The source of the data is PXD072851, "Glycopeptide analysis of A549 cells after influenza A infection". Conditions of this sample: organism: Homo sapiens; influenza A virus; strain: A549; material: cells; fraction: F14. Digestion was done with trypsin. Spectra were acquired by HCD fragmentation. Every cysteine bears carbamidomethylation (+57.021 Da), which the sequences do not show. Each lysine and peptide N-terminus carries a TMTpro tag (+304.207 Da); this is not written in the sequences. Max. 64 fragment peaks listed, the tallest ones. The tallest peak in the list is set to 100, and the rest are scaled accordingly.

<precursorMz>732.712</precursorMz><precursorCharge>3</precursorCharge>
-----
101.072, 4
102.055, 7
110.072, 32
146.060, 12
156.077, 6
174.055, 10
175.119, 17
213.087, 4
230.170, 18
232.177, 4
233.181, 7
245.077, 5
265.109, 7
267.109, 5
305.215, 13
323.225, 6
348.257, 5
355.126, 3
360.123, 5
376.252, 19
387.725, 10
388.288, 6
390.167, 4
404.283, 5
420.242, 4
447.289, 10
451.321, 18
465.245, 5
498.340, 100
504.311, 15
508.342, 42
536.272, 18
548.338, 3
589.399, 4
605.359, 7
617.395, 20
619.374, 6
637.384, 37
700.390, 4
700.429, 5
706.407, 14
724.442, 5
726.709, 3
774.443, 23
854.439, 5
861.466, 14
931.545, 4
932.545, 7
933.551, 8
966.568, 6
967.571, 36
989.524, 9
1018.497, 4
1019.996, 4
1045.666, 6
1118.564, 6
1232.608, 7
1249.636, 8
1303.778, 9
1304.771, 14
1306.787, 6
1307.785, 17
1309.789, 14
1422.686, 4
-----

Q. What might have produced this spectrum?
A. AAGIDEQENW[+3.9949]HEGK - high, 90%

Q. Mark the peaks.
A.
| m/z | ion |
|---|---|
| 451.321 | y1 +K |
| 508.342 | y2 +G |
| 637.384 | y3 +E |
| 774.443 | y4 +H |
| 387.725 | y4(2+) |
| 376.252 | b1 +A |
| 447.289 | b2 +A |
| 504.311 | b3 +G |
| 617.395 | b4 +I |
| 861.466 | b6 +DE |
| 989.524 | b7 +Q |
| 1118.564 | b8 +E |
| 1232.608 | b9 +N |
| 1422.686 | b10 +W[+3.9949] |
| 619.374 | y3-18 |
| 348.257 | a1 |
| 589.399 | a4 |
| 726.709 | precursor-18(3+) |
| 101.072 | imm. Q |
| 102.055 | imm. E |
| 110.072 | imm. H |
| 305.215 | cleaved tag |

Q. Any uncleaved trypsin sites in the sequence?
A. None were missed.

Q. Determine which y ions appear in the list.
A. y1, y2, y3 and y4.

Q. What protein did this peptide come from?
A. Cytosol aminopeptidase (LAP3, P28838, Homo sapiens), residues 105 to 118.

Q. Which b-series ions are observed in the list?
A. b1, b2, b3, b4, b6, b7, b8, b9 and b10.